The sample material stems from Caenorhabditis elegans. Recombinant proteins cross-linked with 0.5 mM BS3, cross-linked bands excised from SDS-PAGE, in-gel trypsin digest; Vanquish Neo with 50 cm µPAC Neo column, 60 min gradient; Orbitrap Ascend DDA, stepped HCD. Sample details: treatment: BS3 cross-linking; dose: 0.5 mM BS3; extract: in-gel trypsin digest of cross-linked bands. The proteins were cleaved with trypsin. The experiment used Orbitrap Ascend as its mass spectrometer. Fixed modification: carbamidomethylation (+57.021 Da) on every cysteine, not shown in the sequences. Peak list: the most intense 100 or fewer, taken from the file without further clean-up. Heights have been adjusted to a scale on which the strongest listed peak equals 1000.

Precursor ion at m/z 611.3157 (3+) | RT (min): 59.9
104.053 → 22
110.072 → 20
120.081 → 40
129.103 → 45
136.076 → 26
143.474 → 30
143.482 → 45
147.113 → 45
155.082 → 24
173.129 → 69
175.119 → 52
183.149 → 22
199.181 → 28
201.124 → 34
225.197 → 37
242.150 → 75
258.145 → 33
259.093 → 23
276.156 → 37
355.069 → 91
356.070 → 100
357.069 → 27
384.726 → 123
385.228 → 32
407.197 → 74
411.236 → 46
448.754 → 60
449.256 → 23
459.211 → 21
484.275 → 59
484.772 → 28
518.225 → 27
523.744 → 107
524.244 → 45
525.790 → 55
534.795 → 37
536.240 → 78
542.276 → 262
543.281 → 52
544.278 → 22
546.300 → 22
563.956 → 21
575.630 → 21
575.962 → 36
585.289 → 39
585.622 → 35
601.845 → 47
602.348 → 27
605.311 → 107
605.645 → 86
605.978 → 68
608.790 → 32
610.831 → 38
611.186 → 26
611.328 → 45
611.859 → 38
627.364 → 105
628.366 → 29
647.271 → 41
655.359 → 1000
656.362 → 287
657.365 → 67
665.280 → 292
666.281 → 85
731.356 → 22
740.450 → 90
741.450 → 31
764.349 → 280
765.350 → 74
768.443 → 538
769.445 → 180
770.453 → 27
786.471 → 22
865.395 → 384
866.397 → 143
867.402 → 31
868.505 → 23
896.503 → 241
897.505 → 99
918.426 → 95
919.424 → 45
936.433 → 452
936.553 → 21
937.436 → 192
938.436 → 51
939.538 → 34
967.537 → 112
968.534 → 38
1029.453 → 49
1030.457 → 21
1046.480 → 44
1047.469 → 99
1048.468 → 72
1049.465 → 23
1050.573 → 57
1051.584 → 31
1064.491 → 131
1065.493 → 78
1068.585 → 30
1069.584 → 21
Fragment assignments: 104.053 (Imm-M); 129.103 (y1-H2O); 147.113 (y1); 173.129 (int(TV-CO)); 201.124 (int(TV)); 242.150 (int(LQ)); 258.145 (y2-H2O); 259.093 (int(EE)); 276.156 (y2); 384.726 (b6^2); 385.228 (b6^2 13C); 407.197 (y3); 411.236 (b3); 448.754 (b7^2); 449.256 (b7^2 13C); 459.211 (int(TVEE)); 484.275 (b8^2); 484.772 (b8^2 13C); 518.225 (y4-H2O); 523.744 (y9-H2O^2); 524.244 (y9-H2O^2 13C); 525.790 (b9-H2O^2); 534.795 (b9^2); 536.240 (y4); 542.276 (b4); 543.281 (b4 13C); 605.311 (precursor-H2O^3); 605.645 (precursor-H2O^3 13C); 605.978 (precursor-H2O^3 13C2); 627.364 (a5); 628.366 (a5 13C); 647.271 (y5-H2O); 655.359 (b5); 656.362 (b5 13C); 657.365 (b5 13C2); 665.280 (y5); 666.281 (y5 13C); 740.450 (a6); 741.450 (a6 13C); 764.349 (y6); 765.350 (y6 13C); 768.443 (b6); 769.445 (b6 13C); 770.453 (b6 13C2); 865.395 (y7); 866.397 (y7 13C); 867.402 (y7 13C2); 868.505 (a7); 896.503 (b7); 897.505 (b7 13C); 918.426 (y8-H2O); 919.424 (y8-H2O 13C); 936.433 (y8); 937.436 (y8 13C); 938.436 (y8 13C2); 939.538 (a8); 967.537 (b8); 968.534 (b8 13C); 1046.480 (y9-H2O); 1047.469 (y9-NH3); 1048.468 (y9-NH3 13C); 1049.465 (y9-NH3 13C2); 1050.573 (b9-H2O); 1051.584 (b9-H2O 13C); 1064.491 (y9); 1065.493 (y9 13C); 1068.585 (b9); 1069.584 (b9 13C)
Leading candidate: (+26.02)-REVMLLQATVEEMEK
Reliability: 45%